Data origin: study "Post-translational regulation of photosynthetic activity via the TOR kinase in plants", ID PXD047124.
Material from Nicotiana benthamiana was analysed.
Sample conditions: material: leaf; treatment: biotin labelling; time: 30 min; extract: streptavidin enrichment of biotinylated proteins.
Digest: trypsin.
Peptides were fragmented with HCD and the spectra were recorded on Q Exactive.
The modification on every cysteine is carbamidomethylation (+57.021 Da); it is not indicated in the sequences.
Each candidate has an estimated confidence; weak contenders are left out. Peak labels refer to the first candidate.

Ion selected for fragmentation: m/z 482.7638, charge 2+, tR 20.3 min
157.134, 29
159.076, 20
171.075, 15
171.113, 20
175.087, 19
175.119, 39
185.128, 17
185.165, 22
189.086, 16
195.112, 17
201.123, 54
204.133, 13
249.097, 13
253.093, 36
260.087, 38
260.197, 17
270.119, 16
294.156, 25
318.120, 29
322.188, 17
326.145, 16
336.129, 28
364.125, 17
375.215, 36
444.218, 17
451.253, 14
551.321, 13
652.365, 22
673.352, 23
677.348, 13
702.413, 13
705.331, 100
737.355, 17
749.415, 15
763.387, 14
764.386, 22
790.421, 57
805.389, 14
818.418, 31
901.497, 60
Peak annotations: 260.197 y2, 444.218 b4, 705.331 b7, 790.421 a8, 818.418 b8
Best match: TRADGFGIK 90%
Mods: none
Theoretical neutral mass: 963.5138 Da
Precursor mass error: -0.8 ppm
Intensity explained: 22%
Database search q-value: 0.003
Observed mass: 963.513 Da